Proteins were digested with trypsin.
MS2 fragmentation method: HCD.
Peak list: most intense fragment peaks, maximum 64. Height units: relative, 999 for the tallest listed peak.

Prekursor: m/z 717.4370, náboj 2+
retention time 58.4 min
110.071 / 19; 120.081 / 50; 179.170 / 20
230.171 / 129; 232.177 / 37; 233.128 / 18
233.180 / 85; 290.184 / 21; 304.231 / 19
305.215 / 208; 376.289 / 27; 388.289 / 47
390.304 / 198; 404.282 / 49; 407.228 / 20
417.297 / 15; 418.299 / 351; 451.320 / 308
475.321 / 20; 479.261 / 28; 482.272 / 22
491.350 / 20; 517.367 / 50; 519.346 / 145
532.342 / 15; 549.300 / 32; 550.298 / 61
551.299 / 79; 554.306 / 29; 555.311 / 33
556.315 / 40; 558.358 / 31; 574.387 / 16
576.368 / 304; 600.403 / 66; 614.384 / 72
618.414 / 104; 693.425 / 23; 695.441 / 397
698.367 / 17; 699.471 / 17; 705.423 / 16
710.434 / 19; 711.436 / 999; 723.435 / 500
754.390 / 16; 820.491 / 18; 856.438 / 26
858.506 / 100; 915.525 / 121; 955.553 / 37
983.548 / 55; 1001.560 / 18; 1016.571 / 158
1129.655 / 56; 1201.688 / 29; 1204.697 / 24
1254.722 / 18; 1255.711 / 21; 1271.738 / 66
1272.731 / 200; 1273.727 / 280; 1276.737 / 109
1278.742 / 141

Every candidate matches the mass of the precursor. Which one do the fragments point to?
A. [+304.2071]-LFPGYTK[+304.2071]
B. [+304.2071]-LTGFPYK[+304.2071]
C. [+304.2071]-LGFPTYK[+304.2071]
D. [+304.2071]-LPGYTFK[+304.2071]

Answer: B
Counting the matched b and y ions gives 4 for A, 12 for B, 7 for C and 4 for D.

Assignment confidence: 99%
Peak labels:
y1: 451.320
y2: 614.384
y3: 711.436
y4: 858.506
y5: 915.525
y6: 1016.571
b1: 418.299
b2: 519.346
b3: 576.368
b4: 723.435
b5: 820.491
b6: 983.548
y3-18: 693.425
b3-18: 558.358
b4-18: 705.423
a1: 390.304
a2: 491.350
a4: 695.441
a6: 955.553
imm(F): 120.081
intact tag: 305.215